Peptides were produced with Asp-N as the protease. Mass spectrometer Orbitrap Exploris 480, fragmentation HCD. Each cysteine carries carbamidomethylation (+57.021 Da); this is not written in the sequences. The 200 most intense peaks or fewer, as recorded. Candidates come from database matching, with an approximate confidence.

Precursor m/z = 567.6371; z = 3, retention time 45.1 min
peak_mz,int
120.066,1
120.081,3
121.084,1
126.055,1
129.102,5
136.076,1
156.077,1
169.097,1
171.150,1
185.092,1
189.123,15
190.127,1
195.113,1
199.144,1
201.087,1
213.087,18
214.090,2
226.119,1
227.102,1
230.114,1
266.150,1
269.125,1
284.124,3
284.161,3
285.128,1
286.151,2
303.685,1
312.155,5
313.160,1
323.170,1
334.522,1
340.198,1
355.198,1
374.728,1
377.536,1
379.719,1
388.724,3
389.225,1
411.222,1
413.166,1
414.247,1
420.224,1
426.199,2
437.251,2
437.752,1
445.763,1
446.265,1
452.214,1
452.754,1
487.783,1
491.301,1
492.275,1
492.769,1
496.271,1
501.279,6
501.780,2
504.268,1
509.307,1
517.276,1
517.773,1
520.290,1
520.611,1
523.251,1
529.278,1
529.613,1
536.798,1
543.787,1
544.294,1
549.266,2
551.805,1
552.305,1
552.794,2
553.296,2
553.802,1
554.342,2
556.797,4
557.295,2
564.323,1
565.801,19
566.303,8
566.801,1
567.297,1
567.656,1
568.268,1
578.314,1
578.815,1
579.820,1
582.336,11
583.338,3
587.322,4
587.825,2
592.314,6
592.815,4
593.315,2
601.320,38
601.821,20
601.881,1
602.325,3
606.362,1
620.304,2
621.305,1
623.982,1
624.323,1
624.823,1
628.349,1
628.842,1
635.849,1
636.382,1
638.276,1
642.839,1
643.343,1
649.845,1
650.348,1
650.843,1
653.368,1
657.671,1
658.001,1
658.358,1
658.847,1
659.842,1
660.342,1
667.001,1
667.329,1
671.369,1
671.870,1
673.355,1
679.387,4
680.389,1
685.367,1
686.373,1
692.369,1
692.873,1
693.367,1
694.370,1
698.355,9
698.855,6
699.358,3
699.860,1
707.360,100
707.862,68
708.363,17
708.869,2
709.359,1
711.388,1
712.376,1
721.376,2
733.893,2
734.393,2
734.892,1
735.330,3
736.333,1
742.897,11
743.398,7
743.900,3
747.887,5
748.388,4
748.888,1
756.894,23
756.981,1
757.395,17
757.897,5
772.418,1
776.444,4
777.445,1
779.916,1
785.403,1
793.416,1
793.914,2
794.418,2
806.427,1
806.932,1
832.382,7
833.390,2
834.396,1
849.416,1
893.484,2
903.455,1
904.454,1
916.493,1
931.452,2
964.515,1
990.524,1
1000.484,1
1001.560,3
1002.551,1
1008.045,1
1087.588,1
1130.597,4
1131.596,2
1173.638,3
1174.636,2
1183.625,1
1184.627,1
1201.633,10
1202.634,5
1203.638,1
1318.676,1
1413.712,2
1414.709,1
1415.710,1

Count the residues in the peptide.
Residue count: 16.

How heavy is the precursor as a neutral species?
1699.889 Da = 3 × (m/z − 1.00728).

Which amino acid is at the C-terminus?
A (alanine).

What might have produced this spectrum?
1. ERKPAPPPQEAPDVVA (0.99)

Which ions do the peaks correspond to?
y2 = 189.123 | b2 = 286.151 | b3 = 414.247 | b5 = 582.336 | b6 = 679.387 | b6^2+ = 340.198 | b7 = 776.444 | b7^2+ = 388.724 | b8^2+ = 437.251 | b9 = 1001.560 | b9^2+ = 501.279 | b10 = 1130.597 | b10^2+ = 565.801 | b11 = 1201.633 | b11^2+ = 601.320 | b12^2+ = 649.845 | b13 = 1413.712 | b13^2+ = 707.360 | b14^2+ = 756.894 | b15^2+ = 806.427 | b2-NH3 = 269.125 | b5-H2O = 564.323 | b7-H2O^2+ = 379.719 | b9-H2O^2+ = 492.275 | b9-NH3^2+ = 492.769 | b10-H2O^2+ = 556.797 | b11-H2O = 1183.625 | b11-H2O^2+ = 592.314 | b13-H2O^2+ = 698.355 | b14-H2O^2+ = 747.887 | a5 = 554.342 | a11 = 1173.638 | int PA = 169.097 | int VV-CO = 171.150 | int PD-CO = 185.092 | int PP = 195.113 | int VV = 199.144 | int EA = 201.087 | int PD = 213.087 | int PQ = 226.119 | int PAP = 266.150 | int APD = 284.124 | int PDV = 312.155 | int PPQ = 323.170 | int PDVV = 411.222 | int EAPD = 413.166 | int PPPQ = 420.224 | int PQEA = 426.199 | int PPQE = 452.214 | int PPQEA = 523.251 | int PPPQE = 549.266 | int PPPQEA = 620.304 | int PQEAPD = 638.276 | y2 M+1 = 190.127 | int PD M+1 = 214.090 | int APD M+1 = 285.128 | int PDV M+1 = 313.160 | b7^2+ M+1 = 389.225 | b8^2+ M+1 = 437.752 | b9^2+ M+1 = 501.780 | b10-H2O^2+ M+1 = 557.295 | b10^2+ M+1 = 566.303 | b10^2+ M+2 = 566.801 | b5 M+1 = 583.338 | b11-H2O^2+ M+1 = 592.815 | b11-H2O^2+ M+2 = 593.315 | b11^2+ M+1 = 601.821 | b11^2+ M+2 = 602.325 | int PPPQEA M+1 = 621.305 | b12^2+ M+1 = 650.348 | b12^2+ M+2 = 650.843 | b6 M+1 = 680.389 | b13-H2O^2+ M+1 = 698.855 | b13-H2O^2+ M+2 = 699.358 | b13-H2O^2+ M+3 = 699.860 | b13^2+ M+1 = 707.862 | b13^2+ M+2 = 708.363 | b13^2+ M+3 = 708.869 | b14-H2O^2+ M+1 = 748.388 | b14-H2O^2+ M+2 = 748.888 | b14^2+ M+1 = 757.395 | b14^2+ M+2 = 757.897 | b7 M+1 = 777.445 | b15^2+ M+1 = 806.932 | b10 M+1 = 1131.596 | a11 M+1 = 1174.636 | b11-H2O M+1 = 1184.627 | b11 M+1 = 1202.634 | b11 M+2 = 1203.638 | b13 M+1 = 1414.709 | b13 M+2 = 1415.710

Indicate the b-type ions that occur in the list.
b2, b3, b5, b6, b7, b8, b9, b10, b11, b12, b13, b14 and b15.

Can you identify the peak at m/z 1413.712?
m/z 1413.712, ion b13, the first 13 residues (ERKPAPPPQEAPD), charge 1+.